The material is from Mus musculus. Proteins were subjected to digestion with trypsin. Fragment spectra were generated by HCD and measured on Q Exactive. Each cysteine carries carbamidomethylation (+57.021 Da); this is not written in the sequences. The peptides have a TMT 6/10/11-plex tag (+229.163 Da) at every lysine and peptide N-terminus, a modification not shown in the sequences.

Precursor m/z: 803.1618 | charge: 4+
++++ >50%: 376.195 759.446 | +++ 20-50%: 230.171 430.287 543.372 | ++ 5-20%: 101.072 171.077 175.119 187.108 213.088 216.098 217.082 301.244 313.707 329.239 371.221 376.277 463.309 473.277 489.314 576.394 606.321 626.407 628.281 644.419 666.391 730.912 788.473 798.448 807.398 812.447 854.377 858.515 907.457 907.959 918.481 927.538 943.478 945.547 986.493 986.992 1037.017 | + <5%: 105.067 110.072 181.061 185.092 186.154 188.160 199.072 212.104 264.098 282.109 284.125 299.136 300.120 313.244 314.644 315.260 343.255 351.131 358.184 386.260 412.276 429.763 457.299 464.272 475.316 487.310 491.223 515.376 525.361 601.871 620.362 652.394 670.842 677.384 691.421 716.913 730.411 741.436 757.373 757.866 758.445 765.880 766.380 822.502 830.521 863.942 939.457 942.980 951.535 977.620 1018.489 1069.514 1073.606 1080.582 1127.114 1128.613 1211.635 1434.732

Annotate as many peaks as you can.
759.446 is b5, 376.195 is y4, 230.171 is cleaved tag, 543.372 is b3, 430.287 is b2, 858.515 is b6, 644.419 is b4, 854.377 is y8, 329.239 is b1, 606.321 is y9²⁺, 986.992 is y16-CH4SO²⁺ isotope, 628.281 is y6, 945.547 is b7, 907.959 is y14-CH4SO²⁺ isotope, 187.108 is int. VS, 216.098 is int. SQ, 301.244 is a1, 626.407 is b4-H2O, 986.493 is y16-CH4SO²⁺, 927.538 is b7-H2O, 907.457 is y14-CH4SO²⁺, 175.119 is y1, 101.072 is imm Q, 217.082 is int. TD, 491.223 is y5, 515.376 is a3, 412.276 is b2-H2O, 199.072 is int. TD-H2O, 741.436 is b5-H2O, 670.842 is y10²⁺, 525.361 is b3-H2O, 757.373 is y11-NH3²⁺, 314.644 is y6²⁺, 766.380 is y11²⁺ isotope, 1211.635 is y9, 1018.489 is y16²⁺, 110.072 is imm H, 765.880 is y11²⁺, 1073.606 is b8, 939.457 is y14²⁺, 487.310 is int. EK, 830.521 is a6, 677.384 is int. W(+3.99)EK, 358.184 is y4-H2O

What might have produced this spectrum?
VTLTDVSQTSASLM(+15.99)W(+3.99)EKPEHDGGSR (90%)

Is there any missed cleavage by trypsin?
Zero.

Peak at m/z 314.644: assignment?
m/z 314.644 is labelled y6²⁺, which refers to the last 6 residues (HDGGSR), charge 2+.

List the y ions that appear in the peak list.
y1, y4, y5, y6, y8, y9, y10, y11, y14 and y16.

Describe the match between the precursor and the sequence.
The calculated value is m/z 803.1592, and the resulting error is +3.3 ppm.